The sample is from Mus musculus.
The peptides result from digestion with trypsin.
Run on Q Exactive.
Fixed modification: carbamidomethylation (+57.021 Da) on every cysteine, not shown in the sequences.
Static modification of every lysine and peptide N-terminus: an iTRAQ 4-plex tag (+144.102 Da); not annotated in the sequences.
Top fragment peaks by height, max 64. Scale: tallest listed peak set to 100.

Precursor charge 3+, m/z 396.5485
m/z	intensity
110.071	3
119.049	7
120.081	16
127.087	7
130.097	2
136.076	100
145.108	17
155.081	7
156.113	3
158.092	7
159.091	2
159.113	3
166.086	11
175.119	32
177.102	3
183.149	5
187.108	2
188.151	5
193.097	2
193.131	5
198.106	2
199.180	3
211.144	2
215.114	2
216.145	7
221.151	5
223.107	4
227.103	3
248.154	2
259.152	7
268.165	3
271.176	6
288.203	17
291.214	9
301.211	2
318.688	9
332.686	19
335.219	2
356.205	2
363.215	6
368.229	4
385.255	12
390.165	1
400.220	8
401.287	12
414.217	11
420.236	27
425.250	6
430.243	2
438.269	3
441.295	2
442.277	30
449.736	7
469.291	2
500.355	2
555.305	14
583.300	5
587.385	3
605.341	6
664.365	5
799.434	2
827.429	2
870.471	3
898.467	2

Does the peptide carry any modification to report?
No reportable modification.

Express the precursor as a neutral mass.
From (m/z − 1.00728) × 3 we get 1186.624 Da.

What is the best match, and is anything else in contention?
AFGYYGPLR - 99%

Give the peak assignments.
- 120.081: immonium F
- 127.087: internal GP-CO
- 136.076: immonium Y
- 145.108: whole tag
- 155.081: internal GP
- 158.092: y1-NH3
- 175.119: y1
- 183.149: internal PL-CO
- 188.151: a1
- 193.131: y3++
- 211.144: internal PL
- 216.145: b1
- 268.165: internal GPL
- 271.176: y2-NH3
- 288.203: y2
- 335.219: a2
- 363.215: b2
- 368.229: y3-NH3
- 385.255: y3
- 420.236: b3
- 425.250: y4-NH3
- 442.277: y4
- 555.305: a4
- 583.300: b4
- 605.341: y5

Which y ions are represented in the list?
y1, y2, y3, y4 and y5.

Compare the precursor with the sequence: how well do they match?
Theoretical m/z = 396.5492, thus error = -1.7 ppm.

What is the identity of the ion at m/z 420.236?
It is b3 at m/z 420.236: the first 3 residues (AFG), charge 1+.

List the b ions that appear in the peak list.
b1, b2, b3 and b4.